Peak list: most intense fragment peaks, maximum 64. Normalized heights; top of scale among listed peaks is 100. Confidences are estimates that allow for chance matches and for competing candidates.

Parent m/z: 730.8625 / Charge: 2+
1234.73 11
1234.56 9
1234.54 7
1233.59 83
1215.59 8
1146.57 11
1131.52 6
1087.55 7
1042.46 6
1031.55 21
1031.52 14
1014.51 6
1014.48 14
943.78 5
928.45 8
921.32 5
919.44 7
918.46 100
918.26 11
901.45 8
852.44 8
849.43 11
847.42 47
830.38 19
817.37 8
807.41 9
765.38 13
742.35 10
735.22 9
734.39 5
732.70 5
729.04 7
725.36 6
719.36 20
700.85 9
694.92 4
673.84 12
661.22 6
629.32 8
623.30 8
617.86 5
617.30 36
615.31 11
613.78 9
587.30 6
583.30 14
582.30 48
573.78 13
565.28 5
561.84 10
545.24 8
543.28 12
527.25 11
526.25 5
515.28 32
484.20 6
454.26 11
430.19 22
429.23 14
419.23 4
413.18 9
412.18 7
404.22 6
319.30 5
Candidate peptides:
1. (cam)-GISDLAQHYLMR (80%)
2. other (20%)
Labelled peaks: 412.18 -> b(4)-H2O, 429.23 -> ISDL internal, 430.19 -> b(4), 515.28 -> a(5), 543.28 -> b(5), 565.28 -> y(4)-NH3, 573.78 -> y(9) 2+, 582.30 -> y(4), 617.30 -> y(10) 2+, 673.84 -> y(11) 2+, 719.36 -> y(5), 725.36 -> b(7)-NH3, 742.35 -> b(7), 830.38 -> y(6)-NH3, 847.42 -> y(6), 901.45 -> y(7)-NH3, 918.46 -> y(7), 1014.51 -> y(8)-NH3, 1031.55 -> y(8), 1146.57 -> y(9), 1215.59 -> y(10)-H2O, 1233.59 -> y(10)

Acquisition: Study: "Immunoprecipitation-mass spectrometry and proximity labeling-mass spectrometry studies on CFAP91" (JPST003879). Taxon: Mus musculus. Recorded for this sample: method: nanoLC-MS/MS, timsTOF Pro. Protease: trypsin.